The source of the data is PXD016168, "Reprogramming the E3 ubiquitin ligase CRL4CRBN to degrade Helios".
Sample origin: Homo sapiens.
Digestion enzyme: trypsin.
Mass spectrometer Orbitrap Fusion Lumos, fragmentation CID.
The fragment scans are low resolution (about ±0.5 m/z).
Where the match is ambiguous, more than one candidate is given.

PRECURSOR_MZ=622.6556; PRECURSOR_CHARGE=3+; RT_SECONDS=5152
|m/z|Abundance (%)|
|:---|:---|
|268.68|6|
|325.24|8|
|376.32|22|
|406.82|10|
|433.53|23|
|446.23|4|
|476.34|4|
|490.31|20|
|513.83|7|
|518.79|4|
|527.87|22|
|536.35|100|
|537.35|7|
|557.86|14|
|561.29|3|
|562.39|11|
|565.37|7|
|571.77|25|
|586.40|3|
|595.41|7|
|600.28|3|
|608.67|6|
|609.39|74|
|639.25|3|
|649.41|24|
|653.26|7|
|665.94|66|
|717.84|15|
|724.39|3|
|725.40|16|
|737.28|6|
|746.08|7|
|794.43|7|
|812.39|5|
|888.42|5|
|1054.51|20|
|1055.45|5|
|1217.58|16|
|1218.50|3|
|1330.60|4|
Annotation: 268.68 is y2++; 325.24 is y3++; 376.32 is y1+; 406.82 is y4++; 446.23 is b6++; 518.79 is b7-H2O++; 527.87 is b7++; 536.35 is y2+; 537.35 is y2+ M+1; 565.37 is y7++; 600.28 is b8-H2O++; 609.39 is b8++; 649.41 is y3+; 665.94 is b9++; 746.08 is b10++; 812.39 is y4+; 1054.51 is b7+; 1055.45 is b7+ M+1; 1217.58 is b8+; 1218.50 is b8+ M+1; 1330.60 is b9+
Rank 1: (+229.16)-TNYEGPYYIC(+57.02)K(+229.16)
Certainty: 99%
Modified residues: a TMT 6/10/11-plex tag on the N-terminus, carbamidomethylation on C10 and a TMT 6/10/11-plex tag on K11 | Chemical formula: C80[13C]8H130N16[15N]2O24S | Cleavages seen: 6 of 10 | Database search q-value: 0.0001 | Source protein: Zinc finger CCCH domain-containing protein 7A (ZC3H7A, Q8IWR0) | Taxon: Homo sapiens | Measured neutral mass: 1864.945 Da